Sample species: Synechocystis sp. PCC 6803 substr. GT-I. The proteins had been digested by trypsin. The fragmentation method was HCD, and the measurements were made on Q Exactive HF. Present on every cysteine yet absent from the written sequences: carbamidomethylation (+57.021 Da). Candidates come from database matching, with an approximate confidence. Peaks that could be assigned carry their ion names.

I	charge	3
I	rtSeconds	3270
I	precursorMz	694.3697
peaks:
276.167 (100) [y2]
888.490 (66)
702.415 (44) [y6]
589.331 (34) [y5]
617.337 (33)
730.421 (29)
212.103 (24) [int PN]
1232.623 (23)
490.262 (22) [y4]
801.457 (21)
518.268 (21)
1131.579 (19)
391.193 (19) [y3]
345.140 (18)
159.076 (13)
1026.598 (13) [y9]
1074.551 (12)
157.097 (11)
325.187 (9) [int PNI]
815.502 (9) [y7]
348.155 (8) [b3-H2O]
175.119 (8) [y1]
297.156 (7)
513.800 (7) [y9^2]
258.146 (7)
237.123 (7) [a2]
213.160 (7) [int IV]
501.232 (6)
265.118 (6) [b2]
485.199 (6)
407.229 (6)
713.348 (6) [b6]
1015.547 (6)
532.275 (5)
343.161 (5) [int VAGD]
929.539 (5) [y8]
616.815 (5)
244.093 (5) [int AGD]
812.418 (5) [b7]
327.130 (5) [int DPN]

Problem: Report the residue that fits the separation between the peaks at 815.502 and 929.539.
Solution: gap=114.037; residue=asparagine (N); residue mass=114.043

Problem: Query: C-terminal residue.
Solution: R, that is, arginine.

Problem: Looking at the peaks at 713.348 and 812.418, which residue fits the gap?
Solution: Observed difference: 99.070. Matching residue: valine (V). Residue mass: 99.068.

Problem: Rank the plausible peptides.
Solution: {"YTTYAIVAGDPNIIVVN(+0.98)TR": "99%"}